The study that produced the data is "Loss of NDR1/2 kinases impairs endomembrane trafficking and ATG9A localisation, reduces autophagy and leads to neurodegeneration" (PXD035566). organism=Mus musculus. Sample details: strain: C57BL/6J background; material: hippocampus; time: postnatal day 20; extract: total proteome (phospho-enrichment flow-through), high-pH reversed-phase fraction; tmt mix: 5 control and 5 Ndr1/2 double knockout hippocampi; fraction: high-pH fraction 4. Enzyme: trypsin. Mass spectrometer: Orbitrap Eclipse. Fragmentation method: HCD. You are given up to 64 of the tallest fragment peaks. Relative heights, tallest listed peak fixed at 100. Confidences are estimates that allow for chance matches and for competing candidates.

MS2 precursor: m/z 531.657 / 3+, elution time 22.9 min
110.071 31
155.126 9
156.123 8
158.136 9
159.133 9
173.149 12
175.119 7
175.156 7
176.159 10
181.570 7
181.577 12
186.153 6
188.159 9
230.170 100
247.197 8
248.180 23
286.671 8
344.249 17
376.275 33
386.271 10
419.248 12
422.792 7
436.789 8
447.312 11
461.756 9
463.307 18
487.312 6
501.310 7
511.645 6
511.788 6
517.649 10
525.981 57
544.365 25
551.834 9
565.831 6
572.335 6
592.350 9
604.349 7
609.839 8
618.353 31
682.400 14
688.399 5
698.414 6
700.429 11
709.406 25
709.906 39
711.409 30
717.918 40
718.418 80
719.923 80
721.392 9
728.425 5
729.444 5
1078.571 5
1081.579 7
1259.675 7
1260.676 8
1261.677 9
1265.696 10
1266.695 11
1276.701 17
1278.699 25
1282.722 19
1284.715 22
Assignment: [+229.1629]-RK[+229.1629]EEESK[+229.1629] 0.99
PTMs: a TMT 6/10/11-plex tag on the N-terminus, a TMT 6/10/11-plex tag on K2 and a TMT 6/10/11-plex tag on K7 | Explained intensity: 25% | Backbone bonds with an ion: 5 of 6 | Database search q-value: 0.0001 | Protein: Nucleobindin-2 (Nucb2, P81117)
Fragment matches:
y1: 376.28
y2: 463.31
y3: 592.35
y4: 721.39
y6^2+: 604.35
b1: 386.27
b3^2+: 436.79
b4^2+: 501.31
b5^2+: 565.83
p-NH3^3+: 525.98
intact tag: 230.17